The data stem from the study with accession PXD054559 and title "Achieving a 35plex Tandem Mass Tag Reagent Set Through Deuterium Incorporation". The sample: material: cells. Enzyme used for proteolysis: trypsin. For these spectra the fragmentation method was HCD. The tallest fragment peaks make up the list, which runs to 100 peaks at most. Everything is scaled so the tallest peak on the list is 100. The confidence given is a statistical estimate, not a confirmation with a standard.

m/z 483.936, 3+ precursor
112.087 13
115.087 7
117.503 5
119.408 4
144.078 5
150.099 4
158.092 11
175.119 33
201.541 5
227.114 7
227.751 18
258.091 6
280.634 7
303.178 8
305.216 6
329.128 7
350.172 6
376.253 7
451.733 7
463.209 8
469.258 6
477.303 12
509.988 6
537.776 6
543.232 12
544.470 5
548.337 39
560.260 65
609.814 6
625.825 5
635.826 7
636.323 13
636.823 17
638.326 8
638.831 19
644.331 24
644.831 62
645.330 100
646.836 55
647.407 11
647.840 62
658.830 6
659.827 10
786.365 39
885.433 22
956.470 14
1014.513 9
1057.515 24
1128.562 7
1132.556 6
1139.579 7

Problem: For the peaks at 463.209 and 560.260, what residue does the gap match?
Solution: Observed 97.051, residue mass 97.053, matched to proline (P).

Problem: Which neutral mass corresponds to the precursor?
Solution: M = (m/z − 1.00728) × 3 = 1448.786 Da.

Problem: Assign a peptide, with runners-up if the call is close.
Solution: [TMTpro]-ATAVSRPC[Carbamidomethyl]AGR (prob. 99%)

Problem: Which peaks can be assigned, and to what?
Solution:
| m/z | ion |
|---|---|
| 112.087 | imm R-NH3 |
| 158.092 | y1-NH3 |
| 175.119 | y1 |
| 280.634 | y5++ |
| 303.178 | y3 |
| 305.216 | intact tag |
| 329.128 | PC[Carbamidomethyl]A internal |
| 350.172 | y6-NH3++ |
| 376.253 | b1 |
| 451.733 | y8++ |
| 463.209 | y4 |
| 477.303 | b2 |
| 537.776 | y10++ |
| 543.232 | y5-NH3 |
| 548.337 | b3 |
| 560.260 | y5 |
| 647.407 | b4 |
| 786.365 | y7-NH3 |
| 885.433 | y8-NH3 |
| 956.470 | y9-NH3 |
| 1057.515 | y10-NH3 |

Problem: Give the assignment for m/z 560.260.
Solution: Ion y5 is the peak at m/z 560.260: the last 5 residues (PCAGR), charge 1+.